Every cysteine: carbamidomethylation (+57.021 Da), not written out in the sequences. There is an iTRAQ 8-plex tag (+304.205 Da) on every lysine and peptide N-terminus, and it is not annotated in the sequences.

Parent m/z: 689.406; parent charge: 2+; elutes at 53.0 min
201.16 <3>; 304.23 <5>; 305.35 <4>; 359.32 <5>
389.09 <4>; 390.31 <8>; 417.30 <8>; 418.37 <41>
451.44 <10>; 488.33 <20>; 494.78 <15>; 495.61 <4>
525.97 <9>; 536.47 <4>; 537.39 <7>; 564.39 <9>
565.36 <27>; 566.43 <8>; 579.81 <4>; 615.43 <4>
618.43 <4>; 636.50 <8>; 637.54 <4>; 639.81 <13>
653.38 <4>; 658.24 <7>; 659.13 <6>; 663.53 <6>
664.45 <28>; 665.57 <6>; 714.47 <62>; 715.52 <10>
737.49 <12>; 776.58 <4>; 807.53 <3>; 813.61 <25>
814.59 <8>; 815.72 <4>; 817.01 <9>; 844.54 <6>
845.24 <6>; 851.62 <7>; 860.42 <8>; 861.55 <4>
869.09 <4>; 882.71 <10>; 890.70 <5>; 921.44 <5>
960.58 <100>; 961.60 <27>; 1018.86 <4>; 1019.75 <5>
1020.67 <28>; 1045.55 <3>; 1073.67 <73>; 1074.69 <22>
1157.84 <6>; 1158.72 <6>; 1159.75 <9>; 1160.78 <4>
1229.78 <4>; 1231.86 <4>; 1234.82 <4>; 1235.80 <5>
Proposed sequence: LFVPEELAR
Reliability: 95%
Close rivals: nothing close
Formula: C57[13C]7H104N15[15N]O17; Matched intensity: 51%; Bonds covered: 5 of 8; Measured neutral mass: 1376.797 Da; Order not fixed by the main ion series: P4-E5, L7-R9
Ions assigned: 359.32 = y3 | 488.33 = y4 | 714.47 = y6 | 813.61 = y7 | 960.58 = y8 | 418.37 = b1 | 565.36 = b2 | 664.45 = b3 | 890.70 = b5 | 1019.75 = b6 | 390.31 = a1 | 537.39 = a2 | 636.50 = a3 | 566.43 = b2 isotope | 665.57 = b3 isotope | 715.52 = y6 isotope | 814.59 = y7 isotope | 961.60 = y8 isotope

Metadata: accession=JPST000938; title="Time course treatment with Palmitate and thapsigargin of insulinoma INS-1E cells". The origin of the sample is Rattus rattus. Conditions of this sample: material: INS-1E insulinoma cells; strain: INS-1E. Digestion was done with trypsin. The spectra come from LTQ Orbitrap Velos, and fragmentation was by CID. Low-resolution MS/MS; allow 0.5 m/z on fragment masses.